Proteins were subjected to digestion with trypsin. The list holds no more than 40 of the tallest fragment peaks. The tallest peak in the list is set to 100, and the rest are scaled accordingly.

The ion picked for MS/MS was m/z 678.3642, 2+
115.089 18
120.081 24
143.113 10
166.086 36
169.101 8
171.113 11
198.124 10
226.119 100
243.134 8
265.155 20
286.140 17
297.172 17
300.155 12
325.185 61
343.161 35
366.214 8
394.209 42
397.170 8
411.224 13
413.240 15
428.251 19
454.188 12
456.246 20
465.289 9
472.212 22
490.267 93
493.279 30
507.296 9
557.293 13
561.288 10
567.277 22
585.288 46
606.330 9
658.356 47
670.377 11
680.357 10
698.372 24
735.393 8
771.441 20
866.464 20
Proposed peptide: GDLGIEIPAPQVF - 0.99
Modified residues: none
Elemental formula: C63H98N14O19
Calculated monoisotopic mass: 1354.7133 Da
Precursor error: +0.4 ppm
Share of listed intensity explained: 84%
Termini: one end was not made by the enzyme
Order not shown by the fragments: G1-L3, P8-A9, P10-Q11
What each peak is:
115.089 18 unassigned
120.081 24 immonium F
143.113 10 unassigned
166.086 36 y1
169.101 8 unassigned
171.113 11 int. LG
198.124 10 int. PQ-CO
226.119 100 int. PQ
243.134 8 int. IE
265.155 20 y2
286.140 17 b3
297.172 17 unassigned
300.155 12 int. GIE
325.185 61 int. PQV
343.161 35 b4
366.214 8 unassigned
394.209 42 int. PAPQ
397.170 8 unassigned
411.224 13 int. EIPA
413.240 15 int. LGIE
428.251 19 a5
454.188 12 unassigned
456.246 20 b5
465.289 9 unassigned
472.212 22 unassigned
490.267 93 y4
493.279 30 int. PAPQV
507.296 9 unassigned
557.293 13 a6
561.288 10 unassigned
567.277 22 b6-H2O
585.288 46 b6
606.330 9 unassigned
658.356 47 y6
670.377 11 a7
680.357 10 b7-H2O
698.372 24 b7
735.393 8 unassigned
771.441 20 y7
866.464 20 b9